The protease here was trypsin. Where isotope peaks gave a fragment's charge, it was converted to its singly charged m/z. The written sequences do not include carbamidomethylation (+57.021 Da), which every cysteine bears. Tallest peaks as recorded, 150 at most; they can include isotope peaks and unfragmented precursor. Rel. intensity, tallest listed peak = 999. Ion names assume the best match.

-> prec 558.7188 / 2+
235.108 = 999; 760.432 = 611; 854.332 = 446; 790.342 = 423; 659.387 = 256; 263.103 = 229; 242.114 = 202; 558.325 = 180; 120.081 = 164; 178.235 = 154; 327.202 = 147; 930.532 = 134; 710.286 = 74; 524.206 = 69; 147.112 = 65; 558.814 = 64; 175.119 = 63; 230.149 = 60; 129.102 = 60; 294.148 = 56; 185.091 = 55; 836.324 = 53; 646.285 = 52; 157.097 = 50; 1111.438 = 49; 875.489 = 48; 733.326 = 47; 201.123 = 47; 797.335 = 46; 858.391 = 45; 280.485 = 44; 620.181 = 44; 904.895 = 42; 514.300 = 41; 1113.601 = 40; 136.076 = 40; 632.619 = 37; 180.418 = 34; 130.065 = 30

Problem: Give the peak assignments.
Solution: y1 (147.112), y2 (294.148), y4 (524.206), y5 (710.286), y7 (854.332), b2 (263.103), y1-H2O (129.102), y2-CH4SO (230.149), y5-CH4SO (646.285), y7-CH4SO (790.342), y7-H2O (836.324), a2 (235.108), imm. F (120.081)

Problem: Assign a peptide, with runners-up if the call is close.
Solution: DFGSWDN(+0.98)M(+15.99)K
Confidence: 98%